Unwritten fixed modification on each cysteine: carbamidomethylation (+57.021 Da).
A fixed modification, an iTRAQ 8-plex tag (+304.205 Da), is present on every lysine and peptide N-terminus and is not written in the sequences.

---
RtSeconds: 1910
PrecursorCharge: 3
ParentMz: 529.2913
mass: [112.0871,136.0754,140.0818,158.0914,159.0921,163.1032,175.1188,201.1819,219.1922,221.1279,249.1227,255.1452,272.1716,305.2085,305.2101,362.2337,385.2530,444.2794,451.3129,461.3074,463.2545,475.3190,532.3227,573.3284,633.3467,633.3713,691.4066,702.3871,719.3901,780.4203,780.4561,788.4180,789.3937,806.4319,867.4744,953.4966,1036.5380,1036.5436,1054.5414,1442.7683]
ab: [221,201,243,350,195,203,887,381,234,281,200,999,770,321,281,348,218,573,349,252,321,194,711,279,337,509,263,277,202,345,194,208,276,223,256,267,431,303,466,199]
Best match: REESFTFIPR, confident, 99%
Molecular formula: C65[13C]7H112N19[15N]O20
Monoisotopic mass: 1584.8567 Da
Intensity explained: 62%
Backbone bonds with an ion: 8 of 9
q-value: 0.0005
Protein's organism: Felis catus
Observed mass: 1584.852 Da
Order not fixed by the main ion series: none
Matched peaks: y1 = 175.1188; y2 = 272.1716; y3 = 385.2530; y4 = 532.3227; y5 = 633.3713; y7 = 867.4744; b1 = 461.3074; b3 = 719.3901; b4 = 806.4319; b5 = 953.4966; b6 = 1054.5414; y1-NH3 = 158.0914; y2-NH3 = 255.1452; b2-NH3 = 573.3284; b4-H2O = 788.4180; b4-NH3 = 789.3937; b6-H2O = 1036.5380; a3 = 691.4066; internal-FT-CO = 221.1279; internal-FT = 249.1227; immonium R-NH3 = 112.0871; whole tag = 305.2101

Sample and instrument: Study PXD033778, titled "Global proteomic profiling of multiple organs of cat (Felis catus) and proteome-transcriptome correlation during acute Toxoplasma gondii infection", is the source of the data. organism=Felis catus. Conditions of this sample: time: 7 days post-infection. The sample was digested using trypsin. Instrument for these spectra: TripleTOF 5600.